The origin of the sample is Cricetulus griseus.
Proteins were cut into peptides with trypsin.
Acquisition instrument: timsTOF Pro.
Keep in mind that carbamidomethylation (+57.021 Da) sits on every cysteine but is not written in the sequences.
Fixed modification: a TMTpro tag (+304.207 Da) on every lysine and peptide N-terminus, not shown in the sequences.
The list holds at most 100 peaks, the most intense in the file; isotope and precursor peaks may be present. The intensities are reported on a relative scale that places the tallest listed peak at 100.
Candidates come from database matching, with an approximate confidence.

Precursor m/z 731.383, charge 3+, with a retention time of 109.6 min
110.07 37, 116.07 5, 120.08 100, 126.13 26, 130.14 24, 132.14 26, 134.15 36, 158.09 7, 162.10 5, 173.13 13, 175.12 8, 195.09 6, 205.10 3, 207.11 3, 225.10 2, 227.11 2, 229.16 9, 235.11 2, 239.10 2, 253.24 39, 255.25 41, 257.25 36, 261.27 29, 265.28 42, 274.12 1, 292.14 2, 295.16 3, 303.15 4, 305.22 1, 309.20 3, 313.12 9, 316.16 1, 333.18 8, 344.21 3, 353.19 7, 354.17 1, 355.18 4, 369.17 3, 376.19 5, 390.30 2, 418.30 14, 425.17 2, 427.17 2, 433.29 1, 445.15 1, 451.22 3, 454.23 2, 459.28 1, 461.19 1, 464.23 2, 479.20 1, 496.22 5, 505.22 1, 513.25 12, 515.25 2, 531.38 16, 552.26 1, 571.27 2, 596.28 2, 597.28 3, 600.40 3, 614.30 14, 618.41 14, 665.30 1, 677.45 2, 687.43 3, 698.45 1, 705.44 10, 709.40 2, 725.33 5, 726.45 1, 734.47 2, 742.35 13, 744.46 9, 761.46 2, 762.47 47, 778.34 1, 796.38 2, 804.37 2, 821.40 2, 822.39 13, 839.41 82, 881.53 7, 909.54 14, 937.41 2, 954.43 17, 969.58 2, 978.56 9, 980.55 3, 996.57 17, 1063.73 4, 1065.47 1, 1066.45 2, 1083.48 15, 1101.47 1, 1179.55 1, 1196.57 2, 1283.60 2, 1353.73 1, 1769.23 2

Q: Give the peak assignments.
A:
- 110.07: Imm-H
- 120.08: Imm-F
- 126.13: reporter
- 130.14: reporter
- 132.14: reporter
- 134.15: reporter
- 158.09: y1-NH3
- 175.12: y1
- 376.19: y3
- 390.30: a1
- 418.30: b1
- 496.22: y4-NH3
- 513.25: y4
- 531.38: b2
- 596.28: y5-H2O
- 597.28: y5-NH3
- 600.40: b3-H2O
- 614.30: y5
- 618.41: b3
- 665.30: PQTHSN internal
- 677.45: a4
- 687.43: b4-H2O
- 705.44: b4
- 725.33: y6-NH3
- 734.47: a5
- 742.35: y6
- 744.46: b5-H2O
- 762.47: b5
- 821.40: y7-H2O
- 822.39: y7-NH3
- 839.41: y7
- 881.53: a6
- 909.54: b6
- 937.41: y8-NH3
- 954.43: y8
- 978.56: b7-H2O
- 996.57: b7
- 1065.47: y9-H2O
- 1066.45: y9-NH3
- 1083.48: y9
- 1179.55: y10-NH3
- 1196.57: y10
- 1283.60: y11
- 1353.73: b10

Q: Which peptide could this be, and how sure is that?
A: LLSSGFSLEDPQTHSNR
Estimated probability: 99%
Also possible: none in contention

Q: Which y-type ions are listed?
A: y1, y3, y4, y5, y6, y7, y8, y9, y10 and y11.